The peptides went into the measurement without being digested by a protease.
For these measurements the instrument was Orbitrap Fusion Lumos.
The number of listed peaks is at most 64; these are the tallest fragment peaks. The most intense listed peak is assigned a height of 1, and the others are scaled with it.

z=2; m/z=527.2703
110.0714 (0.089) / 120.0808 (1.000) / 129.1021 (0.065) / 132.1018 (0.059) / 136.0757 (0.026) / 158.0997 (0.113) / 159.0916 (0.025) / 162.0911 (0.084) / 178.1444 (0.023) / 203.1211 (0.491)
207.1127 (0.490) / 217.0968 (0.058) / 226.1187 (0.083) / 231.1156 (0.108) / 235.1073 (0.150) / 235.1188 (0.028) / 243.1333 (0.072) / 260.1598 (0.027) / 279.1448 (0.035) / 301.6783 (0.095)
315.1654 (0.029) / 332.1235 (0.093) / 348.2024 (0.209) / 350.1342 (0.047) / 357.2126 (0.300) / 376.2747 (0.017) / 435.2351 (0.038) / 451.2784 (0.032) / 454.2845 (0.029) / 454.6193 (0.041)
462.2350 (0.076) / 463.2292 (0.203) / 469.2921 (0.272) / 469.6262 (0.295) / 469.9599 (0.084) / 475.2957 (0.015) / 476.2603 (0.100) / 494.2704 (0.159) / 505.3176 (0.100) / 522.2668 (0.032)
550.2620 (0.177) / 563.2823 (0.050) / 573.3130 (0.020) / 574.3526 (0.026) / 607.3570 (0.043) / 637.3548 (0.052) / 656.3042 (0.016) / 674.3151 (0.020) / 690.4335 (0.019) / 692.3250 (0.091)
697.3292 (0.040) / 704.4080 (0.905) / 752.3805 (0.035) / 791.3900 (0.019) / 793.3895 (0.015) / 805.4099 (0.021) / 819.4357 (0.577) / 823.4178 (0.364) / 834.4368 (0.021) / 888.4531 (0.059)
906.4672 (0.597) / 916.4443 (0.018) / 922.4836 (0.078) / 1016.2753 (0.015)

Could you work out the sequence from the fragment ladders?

Given a precursor m/z of 527.2703 and a charge of 2+, the neutral mass equals 1052.526 Da.

y-ion ladder, read starting at the C-terminus, from H2O plus a proton (19.018):
y1 132.1018: +113.0840 = L/I
y2 260.1598: +128.0580 = Q
y3 357.2126: +97.0528 = P
y4 494.2704: +137.0578 = H
y5 607.3570: +113.0866 = L/I
y6 704.4080: +97.0510 = P
y7 819.4357: +115.0277 = D
y8 906.4672: +87.0315 = S
From the last y ion to the whole peptide (MH+): 147.07 = F

Reading the b ions from the N-terminus, with a proton (1.007) as the start:
b2 235.1073: +234.1000 = maybe A + Y, or F + S, or H + P; order not shown
b3 350.1342: +115.0269 = D
b? 697.3292: +347.1950 = a gap (residues unknown)
Taking water and the last b ion from MH+ leaves 338.19 = a gap (residues unknown)

FSDPIHPQL, calculated mass 1052.529 Da, is the peptide that was matched. The ladders do not distinguish L from I.

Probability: 99%
Matched peaks: 132.1018 y1 +L | 260.1598 y2 +Q | 357.2126 y3 +P | 494.2704 y4 +H | 607.3570 y5 +I | 704.4080 y6 +P | 819.4357 y7 +D | 906.4672 y8 +S | 235.1073 b2 +FS | 350.1342 b3 +D | 697.3292 b6 +PIH | 243.1333 y2-NH3 | 476.2603 y4-H2O | 888.4531 y8-H2O | 217.0968 b2-H2O | 332.1235 b3-H2O | 207.1127 a2 | 226.1187 int(PQ) | 235.1188 int(HP) | 348.2024 int(PIH) | 463.2292 int(DPIH) | 573.3130 int(PIHPQ) | 110.0714 immonium H | 120.0808 immonium F